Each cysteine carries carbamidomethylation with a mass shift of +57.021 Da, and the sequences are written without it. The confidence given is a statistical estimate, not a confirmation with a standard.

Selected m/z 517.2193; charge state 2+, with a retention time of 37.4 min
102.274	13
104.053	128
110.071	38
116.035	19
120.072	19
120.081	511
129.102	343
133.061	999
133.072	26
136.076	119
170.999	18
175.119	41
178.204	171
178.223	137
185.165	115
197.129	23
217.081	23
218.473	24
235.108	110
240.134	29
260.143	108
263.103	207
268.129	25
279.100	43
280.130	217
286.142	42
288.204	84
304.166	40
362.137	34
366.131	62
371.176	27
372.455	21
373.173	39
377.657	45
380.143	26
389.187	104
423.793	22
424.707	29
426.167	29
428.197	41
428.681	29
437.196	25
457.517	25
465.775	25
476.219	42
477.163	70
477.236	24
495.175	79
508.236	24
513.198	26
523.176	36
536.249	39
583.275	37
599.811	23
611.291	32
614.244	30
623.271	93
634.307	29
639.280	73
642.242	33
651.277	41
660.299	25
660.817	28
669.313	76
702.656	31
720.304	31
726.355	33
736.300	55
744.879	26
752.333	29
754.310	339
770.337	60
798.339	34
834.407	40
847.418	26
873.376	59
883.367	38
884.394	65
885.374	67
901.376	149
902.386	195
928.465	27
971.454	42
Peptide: MKESYDFN
How sure: very strong, 99%
Modified residues: none
Monoisotopic mass: 1032.4222 Da
Precursor mass error: +1.7 ppm
Cleavages seen: 7 of 7
Source protein: Cystatin kininogen-type domain-containing protein (KNG1, G7MK69)
Location: 631-638
Organism: Macaca mulatta
Measured neutral mass: 1032.424 Da
Peptide ends: one end was not made by the enzyme
Residues the ladder does not order: none
Matched peaks:
- 104.053: immonium M
- 116.035: y1-NH3
- 120.081: immonium F
- 133.061: y1
- 136.076: immonium Y
- 217.081: internal ES
- 260.143: b2
- 263.103: y2-NH3
- 279.100: internal YD
- 280.130: y2
- 362.137: internal ESY-H2O
- 366.131: internal SYD
- 371.176: b3-H2O
- 377.657: b6²⁺
- 380.143: internal ESY
- 389.187: b3
- 426.167: internal YDF
- 476.219: b4
- 495.175: internal ESYD
- 513.198: internal SYDF
- 639.280: b5
- 736.300: b6-H2O
- 754.310: b6
- 873.376: a7
- 883.367: b7-H2O
- 885.374: y7-NH3
- 901.376: b7
- 902.386: y7

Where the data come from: Species: Macaca mulatta. Sample conditions: material: depleted plasma; health: cortical injury of primary motor cortex; time: 14 days after injury (before second infusion). Peptides were generated by digestion with trypsin. Acquisition: HCD on Orbitrap Fusion Lumos.